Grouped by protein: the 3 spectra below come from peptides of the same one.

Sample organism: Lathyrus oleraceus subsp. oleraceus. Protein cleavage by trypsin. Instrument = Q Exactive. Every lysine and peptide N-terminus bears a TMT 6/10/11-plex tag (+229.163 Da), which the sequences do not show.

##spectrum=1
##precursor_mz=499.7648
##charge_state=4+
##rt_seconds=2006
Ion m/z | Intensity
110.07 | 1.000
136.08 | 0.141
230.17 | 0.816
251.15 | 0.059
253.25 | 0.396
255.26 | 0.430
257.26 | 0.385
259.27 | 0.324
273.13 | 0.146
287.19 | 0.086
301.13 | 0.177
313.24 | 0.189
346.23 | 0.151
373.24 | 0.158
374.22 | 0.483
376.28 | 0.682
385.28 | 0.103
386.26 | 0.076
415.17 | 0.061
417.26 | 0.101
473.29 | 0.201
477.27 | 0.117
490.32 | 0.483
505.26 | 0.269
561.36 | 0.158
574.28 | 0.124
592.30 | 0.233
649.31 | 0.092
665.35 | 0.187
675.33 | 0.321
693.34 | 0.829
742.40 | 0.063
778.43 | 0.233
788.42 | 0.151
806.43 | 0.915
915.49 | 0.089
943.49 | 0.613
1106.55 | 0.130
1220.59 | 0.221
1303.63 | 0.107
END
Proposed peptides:
1) GSMSTIHYNTNANK: very high, 99%
Marked peaks:
mz,ion
110.07,imm H
136.08,imm Y
230.17,cleaved tag
251.15,int(IH)
273.13,int(HY-CO)
287.19,b1
301.13,int(HY)
346.23,a2
374.22,b2
376.28,y1
415.17,int(HYN)
473.29,y2-NH3
477.27,a3
490.32,y2
505.26,b3
561.36,y3
574.28,b4-H2O
592.30,b4
665.35,a5
675.33,b5-H2O
693.34,b5
778.43,a6
788.42,b6-H2O
806.43,b6
915.49,a7
943.49,b7
1106.55,b8
1220.59,b9
1303.63,b10-H2O

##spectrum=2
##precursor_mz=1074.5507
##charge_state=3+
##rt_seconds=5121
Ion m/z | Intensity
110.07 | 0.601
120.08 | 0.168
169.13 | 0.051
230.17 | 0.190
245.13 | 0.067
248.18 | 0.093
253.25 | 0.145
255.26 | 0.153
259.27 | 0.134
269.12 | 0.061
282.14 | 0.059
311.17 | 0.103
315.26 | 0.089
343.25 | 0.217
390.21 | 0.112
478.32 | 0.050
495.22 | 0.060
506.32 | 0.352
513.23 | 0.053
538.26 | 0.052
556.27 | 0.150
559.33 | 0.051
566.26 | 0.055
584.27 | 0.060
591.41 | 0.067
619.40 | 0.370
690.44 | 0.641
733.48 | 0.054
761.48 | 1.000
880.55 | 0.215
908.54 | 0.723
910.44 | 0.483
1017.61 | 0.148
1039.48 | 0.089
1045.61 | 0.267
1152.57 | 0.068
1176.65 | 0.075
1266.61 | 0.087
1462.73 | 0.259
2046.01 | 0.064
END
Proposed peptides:
1) LYIAAFHMPPSSGSAPVNLEPFFESAGR: very high, 99%
Marked peaks:
mz,ion
110.07,imm H
120.08,imm F
230.17,cleaved tag
245.13,int(PF)
282.14,int(PPS)
311.17,int(PVN)
315.26,a1
343.25,b1
390.21,y4
478.32,a2
506.32,b2
513.23,int(FHMP)
591.41,a3
619.40,b3
690.44,b4
733.48,a5
761.48,b5
880.55,a6
908.54,b6
910.44,y8
1017.61,a7
1039.48,y9
1045.61,b7
1152.57,y10
1176.65,b8
1266.61,y11
1462.73,y13
2046.01,y20

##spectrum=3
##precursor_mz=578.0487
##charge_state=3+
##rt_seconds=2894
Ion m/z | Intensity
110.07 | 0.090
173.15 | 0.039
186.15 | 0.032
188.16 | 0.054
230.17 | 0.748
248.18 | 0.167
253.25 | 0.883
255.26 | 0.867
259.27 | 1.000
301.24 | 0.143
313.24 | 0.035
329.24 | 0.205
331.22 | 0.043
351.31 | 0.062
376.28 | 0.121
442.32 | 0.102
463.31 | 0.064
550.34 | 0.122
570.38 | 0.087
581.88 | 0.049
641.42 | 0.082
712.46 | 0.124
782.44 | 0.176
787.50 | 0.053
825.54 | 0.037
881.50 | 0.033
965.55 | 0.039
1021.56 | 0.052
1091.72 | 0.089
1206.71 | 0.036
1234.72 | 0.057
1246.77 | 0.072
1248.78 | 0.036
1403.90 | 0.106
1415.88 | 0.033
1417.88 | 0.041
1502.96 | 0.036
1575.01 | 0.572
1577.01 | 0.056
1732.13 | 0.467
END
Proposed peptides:
1) VLQAALKSSK: very high, 99%
Marked peaks:
mz,ion
230.17,cleaved tag
301.24,a1
329.24,b1
376.28,y1
442.32,b2
463.31,y2
550.34,y3
570.38,b3
581.88,y7²⁺
641.42,b4
712.46,b5
825.54,b6
1091.72,y6
1403.90,y9
1732.13,precursor

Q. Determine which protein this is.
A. p54 protein (p54, O49927, Pisum sativum).

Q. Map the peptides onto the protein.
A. LYIAAFHMPPSSGSAPVNLEPFFESAGR (199-226), VLQAALKSSK (239-248), GSMSTIHYNTNANK (334-347).

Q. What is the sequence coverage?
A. Residue count: 52 covered of 483 total (11%).